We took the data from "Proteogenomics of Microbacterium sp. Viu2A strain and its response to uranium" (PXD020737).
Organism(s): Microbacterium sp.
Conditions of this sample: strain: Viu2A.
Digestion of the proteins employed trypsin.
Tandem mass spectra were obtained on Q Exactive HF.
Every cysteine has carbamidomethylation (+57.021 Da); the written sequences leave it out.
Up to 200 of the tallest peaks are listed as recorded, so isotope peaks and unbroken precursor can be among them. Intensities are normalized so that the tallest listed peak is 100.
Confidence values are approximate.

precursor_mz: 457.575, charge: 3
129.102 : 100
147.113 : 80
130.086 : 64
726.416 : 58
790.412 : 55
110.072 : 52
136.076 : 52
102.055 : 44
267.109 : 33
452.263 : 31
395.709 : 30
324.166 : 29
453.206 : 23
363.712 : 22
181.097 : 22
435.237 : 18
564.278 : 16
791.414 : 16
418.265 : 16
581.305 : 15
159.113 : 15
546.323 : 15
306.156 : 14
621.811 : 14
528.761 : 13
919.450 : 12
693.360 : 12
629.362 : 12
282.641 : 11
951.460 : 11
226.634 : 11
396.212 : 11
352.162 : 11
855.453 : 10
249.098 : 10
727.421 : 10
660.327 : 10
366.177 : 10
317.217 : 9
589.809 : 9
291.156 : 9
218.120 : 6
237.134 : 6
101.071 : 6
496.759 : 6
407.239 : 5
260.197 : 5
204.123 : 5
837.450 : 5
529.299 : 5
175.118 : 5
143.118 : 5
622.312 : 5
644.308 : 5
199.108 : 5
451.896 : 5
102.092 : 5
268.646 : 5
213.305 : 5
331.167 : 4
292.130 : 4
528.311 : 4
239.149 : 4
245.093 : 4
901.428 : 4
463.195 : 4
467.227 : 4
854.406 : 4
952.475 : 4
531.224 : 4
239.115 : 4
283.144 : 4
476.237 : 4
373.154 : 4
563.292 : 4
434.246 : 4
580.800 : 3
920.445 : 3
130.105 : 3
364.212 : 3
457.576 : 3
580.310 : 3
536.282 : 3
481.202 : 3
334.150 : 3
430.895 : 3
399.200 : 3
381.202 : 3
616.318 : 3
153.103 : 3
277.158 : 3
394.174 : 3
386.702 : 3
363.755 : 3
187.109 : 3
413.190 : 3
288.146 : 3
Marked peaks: 147.113 (y1 +K), 260.197 (y2 +I), 317.217 (y3 +G), 159.113 (y3^2), 418.265 (y4 +T), 546.323 (y5 +Q), 693.360 (y6 +M[Oxidation]), 790.412 (y7 +P), 395.709 (y7^2), 919.450 (y8 +E), 528.761 (y9^2 +H), 621.811 (y11^2 +SV), 452.263 (b4), 226.634 (b4^2), 581.305 (b5 +E), 291.156 (b5^2), 129.102 (y1-18), 130.086 (y1-17), 528.311 (y5-18), 529.299 (y5-17), 629.362 (y6-64), 726.416 (y7-64), 363.712 (y7-64^2), 386.702 (y7-18^2), 855.453 (y8-64), 496.759 (y9-64^2), 589.809 (y11-64^2), 199.108 (b2-17), 434.246 (b4-18), 435.237 (b4-17), 218.120 (b4-17^2), 563.292 (b5-18), 564.278 (b5-17), 282.641 (b5-17^2), 331.167 (b6-17^2), 451.896 (precursor-17^3), 457.576 (precursor^3), 187.109 (internal-SV), 237.134 (internal-VH), 239.115 (internal-HE-28), 245.093 (internal-PM[Oxidation]), 249.098 (internal-HE-18), 267.109 (internal-HE), 306.156 (internal-SVH-18), 324.166 (internal-SVH), 366.177 (internal-VHE), 373.154 (internal-PM[Oxidation]Q), 453.206 (internal-SVHE), 531.224 (internal-PM[Oxidation]QTG), 644.308 (internal-PM[Oxidation]QTGI), 101.071 (imm Q), 102.055 (imm E), 110.072 (imm H), 130.105 (y1-18+i), 283.144 (b5-17^2+i), 364.212 (y7-64^2+i), 396.212 (y7^2+i), 622.312 (y11^2+i), 727.421 (y7-64+i), 791.414 (y7+i)
Putative peptide: KSVHEPM[Oxidation]QTGIK
Chance of being right: 99%
Chemical formula: C58H99N17O19S
Calculated mass: 1369.7024 Da
Intensity explained: 82%
Cleavages seen: 10 of 11
From protein: F0F1 ATP synthase subunit alpha (atpA, A0ACD4B1R8)
Residues: 144-155